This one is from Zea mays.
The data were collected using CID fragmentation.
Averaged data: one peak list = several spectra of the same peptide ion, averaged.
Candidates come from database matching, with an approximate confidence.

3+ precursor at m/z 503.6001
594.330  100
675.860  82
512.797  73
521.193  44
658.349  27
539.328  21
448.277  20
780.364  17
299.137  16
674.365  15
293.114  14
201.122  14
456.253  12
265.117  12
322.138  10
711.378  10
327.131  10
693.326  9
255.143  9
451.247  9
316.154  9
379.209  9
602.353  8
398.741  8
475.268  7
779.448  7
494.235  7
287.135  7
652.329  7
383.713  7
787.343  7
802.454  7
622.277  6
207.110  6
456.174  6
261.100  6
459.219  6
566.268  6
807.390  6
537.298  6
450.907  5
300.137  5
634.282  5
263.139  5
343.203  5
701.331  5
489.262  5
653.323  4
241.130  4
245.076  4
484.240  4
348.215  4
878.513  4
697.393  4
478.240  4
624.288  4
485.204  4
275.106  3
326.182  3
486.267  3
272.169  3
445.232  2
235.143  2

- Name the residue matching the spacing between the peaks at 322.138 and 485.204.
  A gap of 163.066 fits tyrosine (Y), residue mass 163.063.

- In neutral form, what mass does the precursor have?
  Neutral mass: 1507.778 Da; formula: (m/z − 1.00728) × 3.

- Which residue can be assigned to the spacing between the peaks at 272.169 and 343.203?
  Observed 71.034, residue mass 71.037, matched to alanine (A).

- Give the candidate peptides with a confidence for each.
  SAYYEVTRPVAPR (confidence 99%)

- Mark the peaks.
  201.122	int(VT)
255.143	y2-NH3
265.117	int(YE-CO)
272.169	y2
275.106	int(YE-H2O)
293.114	int(YE)
299.137	int(YY-CO)
300.137	int(YY-CO) M+1
322.138	b3
326.182	y3-NH3
327.131	int(YY)
343.203	y3
348.215	y6++
398.741	y7++
448.277	y8++
450.907	y11+++
456.174	int(YYE)
485.204	b4
486.267	int(EVTR)
512.797	y9++
539.328	y5
594.330	y10++
675.860	y11++
711.378	y12++
779.448	y7-NH3
878.513	y8-NH3